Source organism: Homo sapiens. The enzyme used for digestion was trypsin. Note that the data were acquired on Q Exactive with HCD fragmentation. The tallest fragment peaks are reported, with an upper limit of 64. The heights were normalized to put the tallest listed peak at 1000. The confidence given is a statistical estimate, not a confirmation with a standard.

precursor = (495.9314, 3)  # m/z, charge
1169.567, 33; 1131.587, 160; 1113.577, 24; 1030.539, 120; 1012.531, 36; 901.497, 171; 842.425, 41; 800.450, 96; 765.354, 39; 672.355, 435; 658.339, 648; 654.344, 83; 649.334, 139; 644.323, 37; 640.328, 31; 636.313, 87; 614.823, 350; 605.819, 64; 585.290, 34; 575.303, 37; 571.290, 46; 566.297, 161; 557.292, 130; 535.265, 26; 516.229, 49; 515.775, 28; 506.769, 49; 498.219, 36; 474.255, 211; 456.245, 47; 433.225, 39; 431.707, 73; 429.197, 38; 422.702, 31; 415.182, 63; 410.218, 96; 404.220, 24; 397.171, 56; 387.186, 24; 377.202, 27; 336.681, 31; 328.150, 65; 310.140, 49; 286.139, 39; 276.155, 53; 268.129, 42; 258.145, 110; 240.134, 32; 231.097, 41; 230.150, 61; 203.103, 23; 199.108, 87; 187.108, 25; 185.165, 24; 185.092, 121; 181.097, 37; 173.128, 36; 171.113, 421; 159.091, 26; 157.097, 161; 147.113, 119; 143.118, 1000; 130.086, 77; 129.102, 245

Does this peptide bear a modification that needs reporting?
No, nothing to report.

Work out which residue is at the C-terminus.
It is lysine (K).

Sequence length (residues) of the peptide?
Peptide length = 14 residues.

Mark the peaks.
129.102 y1-H2O | 130.086 y1-NH3 | 143.118 a2 | 147.113 y1 | 157.097 SP-CO internal | 171.113 b2 | 181.097 PT-H2O internal | 185.092 SP internal | 187.108 VS internal | 199.108 PT internal | 203.103 TE-CO internal | 230.150 a3 | 231.097 TE internal | 240.134 b3-H2O | 258.145 b3 | 268.129 SPT-H2O internal | 276.155 y2 | 286.139 SPT internal | 310.140 PTE-H2O internal | 328.150 PTE internal | 336.681 y6²⁺ | 377.202 y3 | 410.218 y11³⁺ | 415.182 SPTE internal | 429.197 PTET internal | 456.245 b5 | 474.255 y4 | 506.769 b10²⁺ | 515.775 y9²⁺ | 557.292 y5-H2O | 566.297 y10²⁺ | 575.303 y5 | 585.290 b6 | 605.819 b12²⁺ | 614.823 y11²⁺ | 649.334 y12-H2O²⁺ | 654.344 y6-H2O | 658.339 y12²⁺ | 672.355 y6 | 800.450 y7 | 901.497 y8 | 1012.531 b10 | 1030.539 y9 | 1113.577 y10-H2O | 1131.587 y10

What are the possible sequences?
{"AVSPTETKPTPTEK": "almost certain, 99%"}